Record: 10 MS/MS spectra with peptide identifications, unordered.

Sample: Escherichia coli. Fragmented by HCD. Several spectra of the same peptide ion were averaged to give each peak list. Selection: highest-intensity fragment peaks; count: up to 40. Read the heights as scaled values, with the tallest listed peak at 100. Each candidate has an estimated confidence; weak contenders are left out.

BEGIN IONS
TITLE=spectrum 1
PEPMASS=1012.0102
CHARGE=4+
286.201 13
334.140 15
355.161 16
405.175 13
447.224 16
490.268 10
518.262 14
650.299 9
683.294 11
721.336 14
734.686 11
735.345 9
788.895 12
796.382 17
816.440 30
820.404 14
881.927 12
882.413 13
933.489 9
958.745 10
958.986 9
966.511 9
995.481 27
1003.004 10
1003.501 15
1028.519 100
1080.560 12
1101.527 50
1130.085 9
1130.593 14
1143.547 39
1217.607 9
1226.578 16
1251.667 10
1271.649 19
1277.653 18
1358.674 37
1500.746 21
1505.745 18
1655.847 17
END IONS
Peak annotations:
ion	m/z
y6	650.299
y7 +A	721.336
y8 +V	820.404
y9 +I	933.489
y10 +F	1080.560
y11 +H	1217.607
y13 +PW	1500.746
y20²⁺	1101.527
y20³⁺	734.686
y22²⁺ +YS	1226.578
int. PEQ	355.161
int. PEQAEQ	683.294
Matches: {"LTPEQAEQIKTLLQYSPSSTNSQPWHFIVASTEEGK": "90%"}

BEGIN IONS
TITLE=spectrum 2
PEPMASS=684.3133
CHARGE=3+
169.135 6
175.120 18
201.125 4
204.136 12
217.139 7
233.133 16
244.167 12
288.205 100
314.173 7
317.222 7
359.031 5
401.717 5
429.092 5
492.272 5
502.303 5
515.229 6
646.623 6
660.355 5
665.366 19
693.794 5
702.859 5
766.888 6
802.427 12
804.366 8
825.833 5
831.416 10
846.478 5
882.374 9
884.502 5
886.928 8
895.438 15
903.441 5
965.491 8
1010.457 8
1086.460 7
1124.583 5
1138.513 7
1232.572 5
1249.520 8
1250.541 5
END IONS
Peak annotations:
ion	m/z
y1 +R	175.120
y2 +I	288.205
y4 +VD	502.303
y5 +Y	665.366
y6 +H	802.427
y6²⁺	401.717
y7 +Y	965.491
y12²⁺	804.366
y15³⁺ +SNE	646.623
b2 +LS	201.125
b9	1086.460
b10 +Y	1249.520
b11²⁺ +H	693.794
b14²⁺ +YVD	882.374
int. HYVD	515.229
b10 M+1	1250.541
Matches: {"LSNEHDDFQYHYVDIR": "99%"}

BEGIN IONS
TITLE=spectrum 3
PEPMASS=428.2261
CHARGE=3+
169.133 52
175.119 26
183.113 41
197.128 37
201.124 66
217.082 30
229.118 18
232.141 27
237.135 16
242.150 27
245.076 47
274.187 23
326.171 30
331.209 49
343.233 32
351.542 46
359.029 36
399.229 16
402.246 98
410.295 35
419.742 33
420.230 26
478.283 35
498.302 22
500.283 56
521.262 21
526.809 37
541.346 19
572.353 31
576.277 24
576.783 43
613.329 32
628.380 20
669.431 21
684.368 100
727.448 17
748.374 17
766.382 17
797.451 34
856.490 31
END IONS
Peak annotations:
ion	m/z
y4	498.302
y5 +D	613.329
y6 +A	684.368
y7 +I	797.451
y7²⁺	399.229
y9²⁺ +DE	521.262
b2 +LQ	242.150
y3-H2O	343.233
y10-NH3²⁺	576.783
Matches: {"LQDEIADHTLK": "99%"}

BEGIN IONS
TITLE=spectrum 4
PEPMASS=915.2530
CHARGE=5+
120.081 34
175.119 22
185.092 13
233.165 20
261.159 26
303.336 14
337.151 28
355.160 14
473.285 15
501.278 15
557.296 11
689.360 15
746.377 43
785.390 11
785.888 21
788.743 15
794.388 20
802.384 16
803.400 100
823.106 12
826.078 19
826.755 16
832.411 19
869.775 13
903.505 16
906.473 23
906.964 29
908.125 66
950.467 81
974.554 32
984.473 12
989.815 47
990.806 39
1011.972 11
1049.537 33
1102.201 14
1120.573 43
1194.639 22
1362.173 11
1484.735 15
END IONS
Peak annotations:
ion	m/z
y1 +R	175.119
y4 +ANL	473.285
y6 +SE	689.360
y7 +G	746.377
y8 +G	803.400
y9 +F	950.467
y10 +V	1049.537
y11 +A	1120.573
b22³⁺	794.388
b24³⁺ +II	869.775
b25³⁺ +D	908.125
b27³⁺ +MN	989.815
y8-H2O	785.390
int. PS	185.092
int. PSSTLA	557.296
Imm-F	120.081
Matches: {"LVQQLAHQGHC(cam)DGDALHVSLNSIIDMNPSSTLAVFGGSEANLR": "90%"}

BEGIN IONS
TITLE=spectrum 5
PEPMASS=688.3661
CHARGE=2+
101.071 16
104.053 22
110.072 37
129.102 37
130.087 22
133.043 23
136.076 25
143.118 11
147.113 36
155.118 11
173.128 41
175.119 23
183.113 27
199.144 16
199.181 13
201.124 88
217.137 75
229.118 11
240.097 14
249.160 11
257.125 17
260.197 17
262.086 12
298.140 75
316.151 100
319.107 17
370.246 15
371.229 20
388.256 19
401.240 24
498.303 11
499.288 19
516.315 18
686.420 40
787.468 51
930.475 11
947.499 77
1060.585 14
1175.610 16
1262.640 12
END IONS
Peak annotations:
ion	m/z
y1 +K	147.113
y2 +L	260.197
y3 +Q	388.256
y4 +Q	516.315
y6 +GL	686.420
y7 +T	787.468
y8 +C(cam)	947.499
y9 +I	1060.585
y10 +D	1175.610
y11 +S	1262.640
b2 +LS	201.124
b3 +D	316.151
y1-H2O	129.102
y1-NH3	130.087
y3-H2O	370.246
y3-NH3	371.229
y4-H2O	498.303
y4-NH3	499.288
y8-NH3	930.475
b2-H2O	183.113
b3-H2O	298.140
a2	173.128
int. DI	229.118
int. QQ	257.125
int. C(cam)T	262.086
int. C(cam)TG	319.107
Imm-Q	101.071
Imm-C(cam)	133.043
Matches: {"LSDIC(cam)TGLQQLK": "99%"}

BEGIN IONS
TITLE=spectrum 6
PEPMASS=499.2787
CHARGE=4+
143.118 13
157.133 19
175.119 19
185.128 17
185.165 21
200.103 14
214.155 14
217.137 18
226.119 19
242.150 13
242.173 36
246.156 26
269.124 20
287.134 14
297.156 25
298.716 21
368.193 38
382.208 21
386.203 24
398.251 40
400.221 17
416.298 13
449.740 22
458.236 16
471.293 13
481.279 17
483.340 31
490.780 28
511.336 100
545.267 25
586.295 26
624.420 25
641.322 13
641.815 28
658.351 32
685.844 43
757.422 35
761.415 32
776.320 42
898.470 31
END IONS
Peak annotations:
ion	m/z
y3 +IRK	416.298
y6 +TDE	761.415
y7 +H	898.470
y7²⁺	449.740
y9²⁺ +SW	586.295
y11²⁺ +AQ	685.844
b3 +LRQ	398.251
b4 +L	511.336
b5 +I	624.420
y10-H2O²⁺	641.322
y10-NH3²⁺	641.815
a4	483.340
int. AQS-H2O	269.124
int. AQS	287.134
int. IAQS	400.221
Matches: {"LRQLIAQSWHTDEIRK": "90%"}

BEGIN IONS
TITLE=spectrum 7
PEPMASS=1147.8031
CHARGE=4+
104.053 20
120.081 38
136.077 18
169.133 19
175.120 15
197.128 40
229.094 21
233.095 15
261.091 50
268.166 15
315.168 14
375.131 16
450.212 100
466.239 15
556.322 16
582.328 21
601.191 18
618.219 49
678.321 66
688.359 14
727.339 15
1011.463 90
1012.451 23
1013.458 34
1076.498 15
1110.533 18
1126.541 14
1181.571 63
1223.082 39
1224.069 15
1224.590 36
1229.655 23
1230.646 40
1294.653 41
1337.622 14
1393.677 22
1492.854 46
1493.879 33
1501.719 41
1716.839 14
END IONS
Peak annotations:
ion	m/z
y1 +R	175.120
y4 +GMS	450.212
y9	1011.463
y10 +V	1110.533
y11 +A	1181.571
y12 +I	1294.653
y13 +V	1393.677
y23²⁺	1223.082
b2 +ME	261.091
b3 +N	375.131
b5 +NE	618.219
y13-H2O²⁺	688.359
b5-NH3	601.191
a2	233.095
int. NN	229.094
int. QSV	315.168
Imm-M	104.053
Imm-F	120.081
y9 M+1	1012.451
Matches: {"MENNEIQSVLMNALSLQEVHVSGDGSHFQVIAVGELFDGMSR": "90%"}

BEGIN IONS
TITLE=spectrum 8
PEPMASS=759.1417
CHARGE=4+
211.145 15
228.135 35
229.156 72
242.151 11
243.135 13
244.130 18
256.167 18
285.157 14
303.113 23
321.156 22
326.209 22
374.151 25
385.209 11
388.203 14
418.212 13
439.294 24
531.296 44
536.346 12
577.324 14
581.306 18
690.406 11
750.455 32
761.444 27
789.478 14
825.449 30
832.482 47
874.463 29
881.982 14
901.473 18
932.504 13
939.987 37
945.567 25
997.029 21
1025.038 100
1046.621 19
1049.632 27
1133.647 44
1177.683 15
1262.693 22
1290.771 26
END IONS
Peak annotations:
ion	m/z
y4	536.346
y6 +VD	750.455
y14²⁺	825.449
y15²⁺ +L	881.982
y16²⁺ +T	932.504
y17²⁺ +E	997.029
b3 +MKQ	388.203
b4²⁺ +P	243.135
y7-NH3	832.482
Matches: {"MKQPGEELQETLTELDDRAVVDYLIK": "90%"}

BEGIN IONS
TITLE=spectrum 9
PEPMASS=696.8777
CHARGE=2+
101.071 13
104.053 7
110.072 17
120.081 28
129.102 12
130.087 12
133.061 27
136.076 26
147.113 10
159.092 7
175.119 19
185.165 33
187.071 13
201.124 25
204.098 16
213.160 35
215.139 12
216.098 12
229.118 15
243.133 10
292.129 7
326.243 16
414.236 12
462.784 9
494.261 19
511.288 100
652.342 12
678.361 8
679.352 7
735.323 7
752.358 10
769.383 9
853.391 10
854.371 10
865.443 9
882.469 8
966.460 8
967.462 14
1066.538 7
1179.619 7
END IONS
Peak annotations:
ion	m/z
y1 +N	133.061
y2 +A	204.098
y4 +PL	414.236
y5 +P	511.288
b7	769.383
b8 +L	882.469
y2-NH3	187.071
y5-NH3	494.261
b7-NH3	752.358
b8-NH3	865.443
Matches: {"LLNENNALPPLAN": "90%"}

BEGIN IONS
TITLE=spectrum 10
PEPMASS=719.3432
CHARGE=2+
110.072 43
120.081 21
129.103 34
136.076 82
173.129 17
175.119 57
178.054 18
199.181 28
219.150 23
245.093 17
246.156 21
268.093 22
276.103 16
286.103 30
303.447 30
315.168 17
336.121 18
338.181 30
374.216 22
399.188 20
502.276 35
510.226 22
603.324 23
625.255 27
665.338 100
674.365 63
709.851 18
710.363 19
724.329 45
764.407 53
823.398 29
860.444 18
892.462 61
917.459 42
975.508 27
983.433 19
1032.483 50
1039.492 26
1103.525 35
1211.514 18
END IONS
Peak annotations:
ion	m/z
y1 +R	175.119
y2 +Y	338.181
y4 +GD	510.226
y5 +D	625.255
y6 +V	724.329
y7 +V	823.398
y8 +C(cam)	983.433
y10 +NN	1211.514
a2	199.181
int. GDY	336.121
Imm-Y	136.076
Matches: {"LLNNC(cam)VVDGDYR": "99%"}